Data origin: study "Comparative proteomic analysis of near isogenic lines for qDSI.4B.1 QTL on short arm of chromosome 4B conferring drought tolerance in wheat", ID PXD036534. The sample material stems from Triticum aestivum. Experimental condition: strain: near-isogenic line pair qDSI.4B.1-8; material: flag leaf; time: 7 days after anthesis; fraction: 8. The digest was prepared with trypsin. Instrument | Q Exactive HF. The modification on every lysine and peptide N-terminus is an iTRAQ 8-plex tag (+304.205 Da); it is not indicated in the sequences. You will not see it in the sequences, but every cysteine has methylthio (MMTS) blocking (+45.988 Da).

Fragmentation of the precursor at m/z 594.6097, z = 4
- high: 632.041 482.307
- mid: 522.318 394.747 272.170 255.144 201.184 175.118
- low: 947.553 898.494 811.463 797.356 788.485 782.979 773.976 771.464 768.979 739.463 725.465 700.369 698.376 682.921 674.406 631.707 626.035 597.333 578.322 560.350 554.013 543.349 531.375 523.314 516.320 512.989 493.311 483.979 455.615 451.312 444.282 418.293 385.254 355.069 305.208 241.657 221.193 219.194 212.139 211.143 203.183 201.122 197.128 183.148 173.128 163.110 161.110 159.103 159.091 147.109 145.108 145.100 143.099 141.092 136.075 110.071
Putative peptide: RVLDKSGLSLTDPLPR - 99%
Modified residues: only the fixed ones | Theoretical neutral mass: 2374.4158 Da | Matched intensity: 69% | Cleavages seen: 11 of 15 | Measured neutral mass: 2374.410 Da | Order not fixed by the main ion series: R1-D4, S6-G7
Interpreted peaks: 175.118 y1 | 272.170 y2 | 385.254 y3 | 482.307 y4 | 241.657 y4^2 | 597.333 y5 | 698.376 y6 | 811.463 y7 | 898.494 y8 | 578.322 y11^2 | 788.485 b4 | 394.747 b4^2 | 682.921 b7^2 | 455.615 b7^3 | 739.463 b8^2 | 493.311 b8^3 | 782.979 b9^2 | 522.318 b9^3 | 947.553 b12^2 | 632.041 b12^3 | 255.144 y2-NH3 | 543.349 b2-NH3 | 771.464 b4-NH3 | 674.406 b7-NH3^2 | 773.976 b9-H2O^2 | 173.128 internal LS-CO | 183.148 internal PL-CO | 201.122 internal LS | 211.143 internal PL | 305.208 tag ion